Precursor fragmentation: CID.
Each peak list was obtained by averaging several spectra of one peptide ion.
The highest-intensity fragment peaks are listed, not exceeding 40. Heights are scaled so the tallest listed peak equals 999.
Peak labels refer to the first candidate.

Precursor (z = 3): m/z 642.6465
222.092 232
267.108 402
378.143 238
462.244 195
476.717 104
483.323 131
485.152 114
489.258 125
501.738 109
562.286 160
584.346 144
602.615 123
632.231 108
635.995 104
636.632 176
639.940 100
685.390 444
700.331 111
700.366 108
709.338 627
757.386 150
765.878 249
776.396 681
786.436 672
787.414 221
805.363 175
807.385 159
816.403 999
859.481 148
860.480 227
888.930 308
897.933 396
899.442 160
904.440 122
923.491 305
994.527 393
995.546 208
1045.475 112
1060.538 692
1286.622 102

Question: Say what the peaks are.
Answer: 584.35 y6, 685.39 y7 +T, 786.44 y8 +T, 923.49 y9 +H, 462.24 y9++, 994.53 y10 +A, 562.29 y11++ +E, 1286.62 y12 +Y, 709.34 y13++ +M, 765.88 y14++ +L, 816.40 y15++ +T, 897.93 y16++ +Y, 489.26 y10-NH3++, 700.33 y13-H2O++, 888.93 y16-H2O++, 378.14 b3-H2O, 267.11 a2, 636.63 p-H2O+++, 995.55 y10 isotope

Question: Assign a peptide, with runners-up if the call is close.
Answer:
1) MYTLMYEAHTTGAPIAR, probability 0.99